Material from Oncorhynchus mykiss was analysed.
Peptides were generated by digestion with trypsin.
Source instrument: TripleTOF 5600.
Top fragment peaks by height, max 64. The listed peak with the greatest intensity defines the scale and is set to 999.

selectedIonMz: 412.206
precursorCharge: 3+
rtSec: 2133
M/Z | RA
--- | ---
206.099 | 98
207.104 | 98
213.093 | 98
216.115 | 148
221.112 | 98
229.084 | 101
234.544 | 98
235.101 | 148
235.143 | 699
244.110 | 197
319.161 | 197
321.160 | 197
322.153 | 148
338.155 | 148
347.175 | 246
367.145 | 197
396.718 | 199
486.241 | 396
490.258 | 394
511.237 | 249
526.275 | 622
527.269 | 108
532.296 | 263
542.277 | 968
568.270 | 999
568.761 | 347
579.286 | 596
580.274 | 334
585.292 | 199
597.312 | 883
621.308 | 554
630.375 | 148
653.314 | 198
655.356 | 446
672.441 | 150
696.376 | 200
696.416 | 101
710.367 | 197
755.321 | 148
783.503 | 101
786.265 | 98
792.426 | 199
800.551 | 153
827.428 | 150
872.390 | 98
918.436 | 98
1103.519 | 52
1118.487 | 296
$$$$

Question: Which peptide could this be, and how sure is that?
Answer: VNNDHIGFYR, 95%

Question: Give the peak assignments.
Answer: 542.277 (y4); 655.356 (y5); 792.426 (y6); 396.718 (y6^2); 511.237 (y8^2); 568.270 (y9^2); 347.175 (b6^2); 321.160 (y2-17); 1118.487 (y9-17)

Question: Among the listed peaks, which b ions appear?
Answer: b6.

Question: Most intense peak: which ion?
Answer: Assignment for m/z 568.270: y9^2, i.e. the last 9 residues (NNDHIGFYR), charge 2+.

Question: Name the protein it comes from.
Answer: Aminopeptidase (GSONMT00076598001, A0A060VMI1), residues 623 to 632 (not unique: other genes encoding it, 7).

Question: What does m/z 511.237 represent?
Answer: The annotation at m/z 511.237 is y8^2, which stands for the last 8 residues (NDHIGFYR), charge 2+.